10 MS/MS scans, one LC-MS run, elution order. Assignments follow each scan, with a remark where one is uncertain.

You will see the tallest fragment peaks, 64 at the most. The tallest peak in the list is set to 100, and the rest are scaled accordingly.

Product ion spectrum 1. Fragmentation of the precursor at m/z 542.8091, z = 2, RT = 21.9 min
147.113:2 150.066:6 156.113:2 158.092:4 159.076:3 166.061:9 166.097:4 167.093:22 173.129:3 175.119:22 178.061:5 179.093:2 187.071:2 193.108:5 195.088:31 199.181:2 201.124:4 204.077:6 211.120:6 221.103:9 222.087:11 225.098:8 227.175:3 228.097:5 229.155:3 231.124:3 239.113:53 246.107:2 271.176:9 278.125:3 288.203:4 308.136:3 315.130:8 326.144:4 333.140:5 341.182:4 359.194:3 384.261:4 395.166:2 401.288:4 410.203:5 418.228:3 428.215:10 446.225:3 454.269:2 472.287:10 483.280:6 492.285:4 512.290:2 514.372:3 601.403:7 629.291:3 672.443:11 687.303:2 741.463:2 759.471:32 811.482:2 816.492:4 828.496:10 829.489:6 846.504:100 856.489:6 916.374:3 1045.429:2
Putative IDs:
  THSSASIILR - very high
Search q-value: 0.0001
Labelled peaks: 158.092 -> y1-17 | 159.076 -> int. SA | 173.129 -> int. SI-28 | 175.119 -> y1 | 199.181 -> int. II-28 | 201.124 -> int. SI | 211.120 -> a2 | 221.103 -> b2-18 | 225.098 -> int. HS | 227.175 -> int. II | 228.097 -> int. SSA-18 | 239.113 -> b2 | 246.107 -> int. SSA | 271.176 -> y2-17 | 288.203 -> y2 | 308.136 -> b3-18 | 326.144 -> b3 | 333.140 -> int. SSAS | 359.194 -> int. SASI | 384.261 -> y3-17 | 395.166 -> b4-18 | 401.288 -> y3 | 483.280 -> y9-18^2+ | 492.285 -> y9^2+ | 514.372 -> y4 | 601.403 -> y5 | 672.443 -> y6 | 741.463 -> y7-18 | 759.471 -> y7 | 828.496 -> y8-18 | 846.504 -> y8

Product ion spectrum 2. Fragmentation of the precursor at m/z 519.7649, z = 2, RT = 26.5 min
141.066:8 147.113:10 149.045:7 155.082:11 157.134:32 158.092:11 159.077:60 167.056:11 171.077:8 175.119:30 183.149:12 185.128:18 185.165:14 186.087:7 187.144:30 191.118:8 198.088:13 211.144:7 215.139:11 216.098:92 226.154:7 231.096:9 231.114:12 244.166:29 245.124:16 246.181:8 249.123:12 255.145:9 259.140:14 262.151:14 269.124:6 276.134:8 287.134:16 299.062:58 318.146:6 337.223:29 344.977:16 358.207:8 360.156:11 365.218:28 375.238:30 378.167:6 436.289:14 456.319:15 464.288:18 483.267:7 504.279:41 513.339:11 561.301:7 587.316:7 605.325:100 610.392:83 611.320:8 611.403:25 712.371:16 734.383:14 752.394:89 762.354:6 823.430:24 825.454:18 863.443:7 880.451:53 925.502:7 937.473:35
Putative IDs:
  TGGAFTEISR - very high
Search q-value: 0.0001
Labelled peaks: 141.066 -> b2-18 | 158.092 -> y1-17 | 159.077 -> b2 | 175.119 -> y1 | 186.087 -> int. GGA | 198.088 -> b3-18 | 216.098 -> b3 | 231.096 -> int. TE | 231.114 -> int. FT-18 | 245.124 -> y2-17 | 249.123 -> int. FT | 259.140 -> a4 | 262.151 -> y2 | 269.124 -> b4-18 | 276.134 -> int. GAF | 287.134 -> b4 | 358.207 -> y3-17 | 360.156 -> int. FTE-18 | 375.238 -> y3 | 378.167 -> int. FTE | 504.279 -> y4 | 587.316 -> y5-18 | 605.325 -> y5 | 734.383 -> y6-18 | 752.394 -> y6 | 823.430 -> y7 | 880.451 -> y8 | 937.473 -> y9

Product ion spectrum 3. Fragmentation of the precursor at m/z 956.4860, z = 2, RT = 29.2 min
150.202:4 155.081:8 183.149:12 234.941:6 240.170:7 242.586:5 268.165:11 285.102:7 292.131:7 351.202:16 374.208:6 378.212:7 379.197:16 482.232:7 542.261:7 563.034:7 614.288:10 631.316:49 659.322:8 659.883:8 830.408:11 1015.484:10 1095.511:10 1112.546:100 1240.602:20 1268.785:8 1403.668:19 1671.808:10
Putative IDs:
  IQGPIYQPGQAQPGTSNR - high
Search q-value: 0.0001
Labelled peaks: 155.081 -> int. GP | 268.165 -> int. GPI | 292.131 -> int. YQ | 374.208 -> int. PIY | 378.212 -> b4-18 | 379.197 -> b4-17 | 482.232 -> int. PGQAQ | 614.288 -> y6-17 | 631.316 -> y6 | 830.408 -> y8 | 1015.484 -> y10 | 1095.511 -> y11-17 | 1112.546 -> y11 | 1240.602 -> y12 | 1403.668 -> y13

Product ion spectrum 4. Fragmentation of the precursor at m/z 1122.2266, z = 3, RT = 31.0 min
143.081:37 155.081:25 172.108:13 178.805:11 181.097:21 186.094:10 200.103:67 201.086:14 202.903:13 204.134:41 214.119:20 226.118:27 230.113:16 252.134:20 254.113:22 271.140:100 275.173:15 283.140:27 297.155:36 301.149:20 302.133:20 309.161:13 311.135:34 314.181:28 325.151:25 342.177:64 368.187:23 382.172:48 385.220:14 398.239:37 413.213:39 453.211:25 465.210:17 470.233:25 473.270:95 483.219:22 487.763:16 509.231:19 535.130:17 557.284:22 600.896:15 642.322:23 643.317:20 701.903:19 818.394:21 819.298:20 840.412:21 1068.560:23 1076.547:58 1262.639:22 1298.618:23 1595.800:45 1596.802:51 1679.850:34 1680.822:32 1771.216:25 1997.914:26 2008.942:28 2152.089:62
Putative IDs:
  AAQAAGATQATEAAPGSTTLPVRPAQESEEPTAKG - high
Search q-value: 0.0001
Labelled peaks: 143.081 -> b2 | 155.081 -> int. PG | 172.108 -> int. AQ-28 | 200.103 -> int. AQ | 201.086 -> int. EA | 204.134 -> y2 | 226.118 -> int. APG | 230.113 -> int. TQ | 254.113 -> b3-17 | 271.140 -> b3 | 275.173 -> y3 | 283.140 -> int. ATQ-18 | 297.155 -> int. PAQ | 301.149 -> int. ATQ | 302.133 -> int. ATE | 314.181 -> a4 | 325.151 -> b4-17 | 342.177 -> b4 | 385.220 -> a5 | 398.239 -> int. PTAK | 413.213 -> b5 | 453.211 -> b6-17 | 465.210 -> y9-18^2+ | 470.233 -> b6 | 473.270 -> y5 | 642.322 -> b8 | 818.394 -> y8 | 1076.547 -> y21^2+ | 1262.639 -> y25^2+ | 1595.800 -> y15 | 1596.802 -> y15 isotope | 2152.089 -> y21

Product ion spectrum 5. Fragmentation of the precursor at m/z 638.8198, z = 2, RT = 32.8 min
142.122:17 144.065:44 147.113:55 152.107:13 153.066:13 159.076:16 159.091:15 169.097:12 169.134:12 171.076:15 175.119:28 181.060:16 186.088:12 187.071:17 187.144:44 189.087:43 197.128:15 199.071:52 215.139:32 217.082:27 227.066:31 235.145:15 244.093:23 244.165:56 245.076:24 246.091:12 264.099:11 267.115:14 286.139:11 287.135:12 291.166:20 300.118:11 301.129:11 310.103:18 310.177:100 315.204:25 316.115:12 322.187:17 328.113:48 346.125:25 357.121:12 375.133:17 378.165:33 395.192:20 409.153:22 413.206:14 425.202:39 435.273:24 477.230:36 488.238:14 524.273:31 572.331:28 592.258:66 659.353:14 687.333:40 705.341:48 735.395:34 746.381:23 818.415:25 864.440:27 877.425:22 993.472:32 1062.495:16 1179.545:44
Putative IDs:
  LTGQMSGWTAPK - very high
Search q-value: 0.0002
Labelled peaks: 147.113 -> y1 | 159.091 -> immonium W | 187.144 -> a2 | 197.128 -> b2-18 | 215.139 -> b2 | 244.165 -> y2 | 315.204 -> y3 | 659.353 -> y6 | 746.381 -> y7 | 877.425 -> y8 | 1062.495 -> y10
Probably co-isolated: VGEEEYHLFR, 2+, precursor 639.81. Ions: 175.119 -> y1 | 286.139 -> b3 | 322.187 -> y2 | 435.273 -> y3 | 572.331 -> y4 | 735.395 -> y5 | 864.440 -> y6 | 1179.545 -> y9

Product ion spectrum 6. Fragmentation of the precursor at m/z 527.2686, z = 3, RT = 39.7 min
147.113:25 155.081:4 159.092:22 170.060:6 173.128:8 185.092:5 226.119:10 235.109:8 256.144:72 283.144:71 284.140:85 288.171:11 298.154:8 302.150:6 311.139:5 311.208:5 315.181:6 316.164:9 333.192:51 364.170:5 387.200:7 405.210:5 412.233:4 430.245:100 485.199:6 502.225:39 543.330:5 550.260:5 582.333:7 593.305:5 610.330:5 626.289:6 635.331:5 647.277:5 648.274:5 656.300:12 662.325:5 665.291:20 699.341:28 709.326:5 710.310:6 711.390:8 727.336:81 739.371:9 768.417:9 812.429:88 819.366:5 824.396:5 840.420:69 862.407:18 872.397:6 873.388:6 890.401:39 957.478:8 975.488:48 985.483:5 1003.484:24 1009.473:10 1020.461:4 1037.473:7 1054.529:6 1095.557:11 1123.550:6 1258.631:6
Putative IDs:
  FYTERDPGAIPWK - high
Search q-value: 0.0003
Labelled peaks: 147.113 -> y1 | 159.092 -> immonium W | 226.119 -> int. PGA | 283.144 -> a2 | 311.139 -> b2 | 315.181 -> y2-18 | 316.164 -> y2-17 | 333.192 -> y2 | 387.200 -> int. TER | 412.233 -> y3-18 | 430.245 -> y3 | 502.225 -> int. TERD | 543.330 -> y4 | 550.260 -> int. YTER | 635.331 -> y11^2+ | 1009.473 -> a9 | 1037.473 -> b9

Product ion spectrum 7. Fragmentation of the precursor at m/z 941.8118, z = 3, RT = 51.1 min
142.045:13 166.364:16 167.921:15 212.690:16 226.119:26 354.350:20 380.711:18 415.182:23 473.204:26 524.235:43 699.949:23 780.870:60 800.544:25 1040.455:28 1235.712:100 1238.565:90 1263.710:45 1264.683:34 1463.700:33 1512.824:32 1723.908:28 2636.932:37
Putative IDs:
  ATRPPTLSATPGLPPQPTVTFSDDNSR - low
Labelled peaks: 780.870 -> y14^2+ | 1040.455 -> y9 | 1235.712 -> a13 | 1238.565 -> y11 | 1263.710 -> b13

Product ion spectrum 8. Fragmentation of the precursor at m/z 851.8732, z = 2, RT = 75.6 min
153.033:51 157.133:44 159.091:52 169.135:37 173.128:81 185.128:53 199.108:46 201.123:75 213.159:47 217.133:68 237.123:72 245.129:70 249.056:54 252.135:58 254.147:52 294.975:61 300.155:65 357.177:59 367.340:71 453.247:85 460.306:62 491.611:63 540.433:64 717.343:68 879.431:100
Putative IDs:
  ALDM[Oxidation]DFDGSAIFGGDR - low
Labelled peaks: 157.133 -> a2 | 185.128 -> b2 | 300.155 -> b3 | 879.431 -> y9

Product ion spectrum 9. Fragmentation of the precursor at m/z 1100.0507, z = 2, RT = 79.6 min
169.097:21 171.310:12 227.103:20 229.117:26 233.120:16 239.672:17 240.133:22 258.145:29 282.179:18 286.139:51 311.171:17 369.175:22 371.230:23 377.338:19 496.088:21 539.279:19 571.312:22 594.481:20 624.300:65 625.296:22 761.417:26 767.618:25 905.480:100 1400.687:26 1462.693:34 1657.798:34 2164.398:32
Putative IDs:
  VADISALEGQYFPAIANYEK - high
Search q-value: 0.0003
Labelled peaks: 169.097 -> int. PA | 229.117 -> int. DI | 258.145 -> a3 | 286.139 -> b3 | 539.279 -> b6-18 | 624.300 -> y5 | 905.480 -> y8 | 1400.687 -> y12 | 1462.693 -> b14

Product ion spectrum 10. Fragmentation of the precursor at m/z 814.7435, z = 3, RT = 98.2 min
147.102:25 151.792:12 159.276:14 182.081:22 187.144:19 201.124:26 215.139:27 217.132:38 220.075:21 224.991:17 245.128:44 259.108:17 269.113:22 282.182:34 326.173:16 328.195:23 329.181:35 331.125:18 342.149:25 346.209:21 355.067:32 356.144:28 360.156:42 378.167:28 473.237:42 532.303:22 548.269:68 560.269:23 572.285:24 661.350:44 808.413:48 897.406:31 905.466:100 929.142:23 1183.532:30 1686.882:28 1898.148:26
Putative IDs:
  YGSQVQSFVADLELPFLSDQAK - high
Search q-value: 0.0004
Labelled peaks: 201.124 -> y2-17 | 328.195 -> y3-18 | 329.181 -> y3-17 | 331.125 -> int. SDQ | 346.209 -> y3 | 548.269 -> y5 | 560.269 -> int. PFLSD | 661.350 -> y6 | 808.413 -> y7 | 897.406 -> b8 | 905.466 -> y8

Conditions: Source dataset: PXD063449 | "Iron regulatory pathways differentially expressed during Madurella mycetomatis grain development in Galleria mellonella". The origin of the sample is Madurella mycetomatis. Enzymatic digestion was performed using trypsin. The spectra come from Q Exactive, and fragmentation was by HCD.